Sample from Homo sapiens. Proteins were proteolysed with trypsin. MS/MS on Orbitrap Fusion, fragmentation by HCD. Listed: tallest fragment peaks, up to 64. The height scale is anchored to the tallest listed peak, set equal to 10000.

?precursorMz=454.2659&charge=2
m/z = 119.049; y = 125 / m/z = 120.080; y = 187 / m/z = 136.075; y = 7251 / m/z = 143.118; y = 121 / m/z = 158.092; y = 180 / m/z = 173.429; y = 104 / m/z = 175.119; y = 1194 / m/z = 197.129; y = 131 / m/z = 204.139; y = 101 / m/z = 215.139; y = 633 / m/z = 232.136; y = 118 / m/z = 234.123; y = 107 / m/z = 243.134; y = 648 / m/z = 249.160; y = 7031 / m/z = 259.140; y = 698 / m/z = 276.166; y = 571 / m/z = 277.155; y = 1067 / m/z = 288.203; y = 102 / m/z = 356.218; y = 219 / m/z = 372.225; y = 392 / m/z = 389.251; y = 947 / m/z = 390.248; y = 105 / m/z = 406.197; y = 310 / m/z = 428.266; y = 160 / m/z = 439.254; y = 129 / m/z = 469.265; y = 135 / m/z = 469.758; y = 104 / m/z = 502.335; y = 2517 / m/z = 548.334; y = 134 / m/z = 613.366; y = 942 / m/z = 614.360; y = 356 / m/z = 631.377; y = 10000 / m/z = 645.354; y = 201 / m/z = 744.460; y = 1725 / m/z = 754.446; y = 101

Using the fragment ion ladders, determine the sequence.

Since the precursor at m/z 454.2659 has charge 2+, its neutral mass is 906.517 Da.

y ions in order from the C-terminus, measured from water plus a proton (19.018):
y1 175.119: +156.101 = R
y2 276.166: +101.047 = T
y3 389.251: +113.085 = L/I
y4 502.335: +113.084 = L/I
y5 631.377: +129.042 = E
y6 744.460: +113.083 = L/I
Difference between MH+ and the last y ion: 163.06 = Y

b ions, from the N-terminus, starting at a proton (1.007):
b2 277.155: +276.148 = a gap that fits L/I + Y (order open)
b3 406.197: +129.042 = E

Sequence matched: YIELLTR (theoretical mass 906.517 Da). The steps do not tell L from I, so the letters chosen there are not shown by the ladders.

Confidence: near certain
Annotated peaks: y5 at 631.377, imm Y at 136.075, a2 at 249.160, y4 at 502.335, y6 at 744.460, y1 at 175.119, b2 at 277.155, y3 at 389.251, y5-H2O at 613.366, int IE at 243.134, int LT at 215.139, y2 at 276.166, y3-NH3 at 372.225, b5-H2O at 614.360, b3 at 406.197, int IEL at 356.218, y1-NH3 at 158.092, int LT-H2O at 197.129